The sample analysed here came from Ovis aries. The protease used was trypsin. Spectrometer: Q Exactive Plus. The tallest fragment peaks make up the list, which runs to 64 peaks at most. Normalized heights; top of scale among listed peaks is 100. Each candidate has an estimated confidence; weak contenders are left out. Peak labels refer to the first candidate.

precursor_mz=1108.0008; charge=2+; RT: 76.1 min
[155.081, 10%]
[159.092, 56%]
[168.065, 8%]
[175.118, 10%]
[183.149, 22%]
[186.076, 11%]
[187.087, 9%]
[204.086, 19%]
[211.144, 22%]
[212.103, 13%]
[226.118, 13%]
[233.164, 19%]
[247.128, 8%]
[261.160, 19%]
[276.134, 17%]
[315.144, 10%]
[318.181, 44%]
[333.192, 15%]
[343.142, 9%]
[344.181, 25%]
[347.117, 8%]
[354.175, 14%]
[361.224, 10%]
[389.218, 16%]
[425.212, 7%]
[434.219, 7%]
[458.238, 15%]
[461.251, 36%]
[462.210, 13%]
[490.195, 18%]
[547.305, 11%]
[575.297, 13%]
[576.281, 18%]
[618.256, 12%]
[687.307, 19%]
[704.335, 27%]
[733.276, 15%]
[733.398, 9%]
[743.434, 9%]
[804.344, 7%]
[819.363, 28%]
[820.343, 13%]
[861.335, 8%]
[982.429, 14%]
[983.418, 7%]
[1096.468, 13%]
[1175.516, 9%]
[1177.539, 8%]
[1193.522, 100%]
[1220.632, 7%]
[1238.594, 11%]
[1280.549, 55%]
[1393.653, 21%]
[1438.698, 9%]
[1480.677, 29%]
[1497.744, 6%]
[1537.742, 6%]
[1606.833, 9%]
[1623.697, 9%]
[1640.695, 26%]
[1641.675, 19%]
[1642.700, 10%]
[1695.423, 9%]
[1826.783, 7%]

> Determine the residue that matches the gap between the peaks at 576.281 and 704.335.
They sit 128.054 apart, and that matches glutamine (Q) (residue mass 128.059).

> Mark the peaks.
159.092 imm W
212.103 int. PN
233.164 a2
261.160 b2
276.134 int. FGA
315.144 int. GAW
318.181 b3
333.192 y2
347.117 int. WC(cam)
361.224 a4
389.218 b4
461.251 y4
462.210 int. FGAW
490.195 int. PNYD
547.305 a5
575.297 b5
576.281 y5
618.256 int. PNYDQ
687.307 y6-NH3
704.335 y6
733.276 int. PNYDQD
804.344 b7-H2O
819.363 y7
982.429 y8
1096.468 y9
1175.516 y10-H2O
1193.522 y10
1280.549 y11
1480.677 y13
1640.695 y14
1826.783 y15

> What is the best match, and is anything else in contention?
IFGAWC(cam)SLSPNYDQDGAWK - 99%

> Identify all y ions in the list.
y2, y4, y5, y6, y7, y8, y9, y10, y11, y13, y14 and y15.